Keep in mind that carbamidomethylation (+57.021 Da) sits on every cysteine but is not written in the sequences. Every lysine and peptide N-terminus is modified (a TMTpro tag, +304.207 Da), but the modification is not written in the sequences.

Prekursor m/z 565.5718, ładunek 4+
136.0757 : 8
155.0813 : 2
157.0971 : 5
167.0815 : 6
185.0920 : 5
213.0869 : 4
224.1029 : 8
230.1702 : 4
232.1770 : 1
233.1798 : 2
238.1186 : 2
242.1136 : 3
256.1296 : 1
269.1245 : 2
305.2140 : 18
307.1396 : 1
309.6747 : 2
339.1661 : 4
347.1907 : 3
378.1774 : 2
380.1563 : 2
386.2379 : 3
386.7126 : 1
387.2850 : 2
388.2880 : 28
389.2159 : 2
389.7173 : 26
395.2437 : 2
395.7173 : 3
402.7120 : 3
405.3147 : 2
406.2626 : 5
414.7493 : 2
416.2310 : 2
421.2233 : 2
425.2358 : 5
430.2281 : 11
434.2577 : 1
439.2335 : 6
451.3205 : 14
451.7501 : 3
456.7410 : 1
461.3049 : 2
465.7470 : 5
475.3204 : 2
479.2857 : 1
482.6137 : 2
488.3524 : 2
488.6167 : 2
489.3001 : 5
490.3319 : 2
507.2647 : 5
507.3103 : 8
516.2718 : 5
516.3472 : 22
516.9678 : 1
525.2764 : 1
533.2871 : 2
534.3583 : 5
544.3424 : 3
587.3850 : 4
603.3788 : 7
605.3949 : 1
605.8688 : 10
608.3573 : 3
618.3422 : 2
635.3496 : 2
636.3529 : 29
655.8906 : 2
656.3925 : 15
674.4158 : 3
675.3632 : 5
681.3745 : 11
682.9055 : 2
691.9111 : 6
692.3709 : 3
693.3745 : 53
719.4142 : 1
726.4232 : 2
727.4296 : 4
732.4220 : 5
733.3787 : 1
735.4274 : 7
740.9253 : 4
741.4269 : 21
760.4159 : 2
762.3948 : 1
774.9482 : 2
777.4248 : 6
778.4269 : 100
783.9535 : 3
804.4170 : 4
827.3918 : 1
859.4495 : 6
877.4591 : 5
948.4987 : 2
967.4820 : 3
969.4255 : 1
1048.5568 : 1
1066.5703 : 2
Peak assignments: 155.0813 internal-GP | 157.0971 internal-PS-CO | 167.0815 internal-PS-H2O | 185.0920 internal-PS | 213.0869 internal-PD | 224.1029 internal-GPS-H2O | 238.1186 internal-PSA-H2O | 242.1136 internal-GPS | 256.1296 internal-PSA | 305.2140 tag ion | 389.7173 y4^2+ | 406.2626 b1 | 451.3205 y1 | 489.3001 b2-H2O | 507.3103 b2 | 516.3472 internal-TK-H2O | 534.3583 internal-TK | 587.3850 internal-ATK-H2O | 605.3949 internal-ATK | 605.8688 y5^2+ | 608.3573 a3 | 618.3422 b3-H2O | 636.3529 b3 | 656.3925 y6^2+ | 675.3632 b4-H2O | 681.3745 y3 | 682.9055 y7-H2O^2+ | 691.9111 y7^2+ | 693.3745 b4 | 726.4232 y8-H2O^2+ | 732.4220 b9-H2O^2+ | 735.4274 y8^2+ | 741.4269 b9^2+ | 760.4159 y4-H2O | 774.9482 y9-H2O^2+ | 778.4269 y4 | 783.9535 y9^2+ | 859.4495 b6-H2O | 877.4591 b6 | 948.4987 b7
Proposed peptide: TTEGPSATKPDDK
Match probability: 0.99
Molecular formula: C79[13C]21H166N18[15N]6O33
Bond coverage: 11 of 12
Protein: Microtubule-associated protein 6 (Map6, Q7TSJ2)
Location: 541-553
Stretches of unproven order: none

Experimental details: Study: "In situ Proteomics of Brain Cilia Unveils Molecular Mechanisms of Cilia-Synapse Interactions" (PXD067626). Taxon: Mus musculus. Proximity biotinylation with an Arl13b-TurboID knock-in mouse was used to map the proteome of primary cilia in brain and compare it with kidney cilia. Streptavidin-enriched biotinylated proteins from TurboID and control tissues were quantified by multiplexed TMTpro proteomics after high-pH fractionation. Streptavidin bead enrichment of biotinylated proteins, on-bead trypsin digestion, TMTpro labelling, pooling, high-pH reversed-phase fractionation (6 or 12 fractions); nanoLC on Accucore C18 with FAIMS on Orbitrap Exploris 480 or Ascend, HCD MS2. Experimental condition: extract: streptavidin-enriched biotinylated proteins; fraction: fraction 4. The digest was prepared with trypsin. MS/MS fragmentation: HCD.